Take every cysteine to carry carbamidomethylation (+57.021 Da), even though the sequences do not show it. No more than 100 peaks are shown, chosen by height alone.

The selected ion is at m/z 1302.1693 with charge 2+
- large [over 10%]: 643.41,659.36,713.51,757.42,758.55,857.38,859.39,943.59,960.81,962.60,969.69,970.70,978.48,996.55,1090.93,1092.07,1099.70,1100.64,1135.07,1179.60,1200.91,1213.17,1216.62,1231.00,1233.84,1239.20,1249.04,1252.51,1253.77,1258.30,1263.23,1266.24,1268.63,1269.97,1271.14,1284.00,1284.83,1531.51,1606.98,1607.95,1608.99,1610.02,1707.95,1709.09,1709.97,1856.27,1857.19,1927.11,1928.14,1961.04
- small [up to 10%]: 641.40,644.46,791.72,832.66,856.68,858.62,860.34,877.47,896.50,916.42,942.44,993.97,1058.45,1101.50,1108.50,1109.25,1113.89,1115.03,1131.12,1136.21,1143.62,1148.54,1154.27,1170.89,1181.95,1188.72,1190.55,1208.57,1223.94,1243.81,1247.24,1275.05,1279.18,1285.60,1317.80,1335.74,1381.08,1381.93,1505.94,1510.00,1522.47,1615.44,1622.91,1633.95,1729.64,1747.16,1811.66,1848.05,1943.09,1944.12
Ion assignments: [(643.41, "y6"), (857.38, "y8"), (1099.70, "y10"), (1269.97, "y12"), (1607.95, "y15"), (1709.09, "y16"), (1856.27, "y17"), (1927.11, "y18"), (996.55, "b11"), (1633.95, "b17"), (1747.16, "b18"), (1961.04, "b20"), (659.36, "b8-H2O"), (877.47, "b10-H2O"), (978.48, "b11-H2O"), (1188.72, "b13-H2O"), (1317.80, "b14-NH3"), (1943.09, "b20-H2O"), (644.46, "y6 M+1"), (1608.99, "y15 M+1"), (1709.97, "y16 M+1"), (1857.19, "y17 M+1"), (1928.14, "y18 M+1")]
Match: SSGTASSVAFTPLQGLEIVN[Deamidated]PQAAEK, probability 85%; alternatively SSGTASSVAFTPLQ[Deamidated]GLEIVNPQAAEK, probability 10%
These differ only in where the modification sits.
Calculated mass: 2602.3126 Da
Precursor error: +4.4 ppm
Explained intensity: 36%
Bond coverage: 9 of 25
Observed mass: 2602.324 Da
Order taken from the database: S1-V8, P12-Q14, G15-L16, V19-N20, P21-K26

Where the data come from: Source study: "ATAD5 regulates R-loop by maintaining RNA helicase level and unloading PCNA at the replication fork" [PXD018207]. Sample: Homo sapiens. The sample: strain: HEK293T; material: nuclear extract; treatment: bait Strep-tagII-ATAD5; extract: Strep-Tactin pull-down. The sample was digested using trypsin. Which instrument and fragmentation? Orbitrap Fusion Lumos and CID. Fragment m/z values are accurate only to about 0.5.